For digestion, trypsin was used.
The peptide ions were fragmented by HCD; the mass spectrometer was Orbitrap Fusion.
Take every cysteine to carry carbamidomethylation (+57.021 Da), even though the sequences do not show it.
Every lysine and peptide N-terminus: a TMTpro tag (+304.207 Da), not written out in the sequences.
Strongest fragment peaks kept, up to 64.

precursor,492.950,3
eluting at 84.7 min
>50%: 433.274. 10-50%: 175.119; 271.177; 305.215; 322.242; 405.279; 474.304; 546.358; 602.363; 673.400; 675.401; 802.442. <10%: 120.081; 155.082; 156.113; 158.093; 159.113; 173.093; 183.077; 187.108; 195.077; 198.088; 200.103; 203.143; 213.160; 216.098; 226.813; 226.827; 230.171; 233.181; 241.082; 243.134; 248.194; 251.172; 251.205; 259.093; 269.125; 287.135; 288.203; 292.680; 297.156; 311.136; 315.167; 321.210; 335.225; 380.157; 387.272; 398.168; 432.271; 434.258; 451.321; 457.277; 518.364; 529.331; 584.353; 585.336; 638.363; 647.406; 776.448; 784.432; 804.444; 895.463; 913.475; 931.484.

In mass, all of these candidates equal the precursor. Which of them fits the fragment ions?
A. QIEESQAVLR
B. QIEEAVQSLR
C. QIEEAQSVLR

The answer is C, QIEEAQSVLR. b and y ions matched in the spectrum: 10 for A, 10 for B and 12 for C.

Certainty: 99%
Interpreted peaks: b(1) at 433.274; b(2) at 546.358; y(1) at 175.119; y(4) at 474.304; b(3) at 675.401; a(1) at 405.279; y(5) at 602.363; y(7) at 802.442; y(6) at 673.400; y(2)-NH3 at 271.177; cleaved tag at 305.215; b(4) at 804.444; y(2) at 288.203; y(5)-NH3 at 585.336; EE-H2O internal at 241.082; AQ internal at 200.103; a(2) at 518.364; y(3) at 387.272; y(1)-NH3 at 158.093; EE internal at 259.093; y(7)-H2O at 784.432; y(5)-H2O at 584.353; SV internal at 187.108; QS-H2O internal at 198.088; QSV-H2O internal at 297.156; AQS-H2O internal at 269.125; SV-CO internal at 159.113; y(8) at 931.484; b(2)-NH3 at 529.331; a(3) at 647.406; QS internal at 216.098; y(8)-H2O at 913.475; IE internal at 243.134; AQS internal at 287.135; y(5)-H2O++ at 292.680; a(4) at 776.448; y(4)-NH3 at 457.277; QSV internal at 315.167; VL internal at 213.160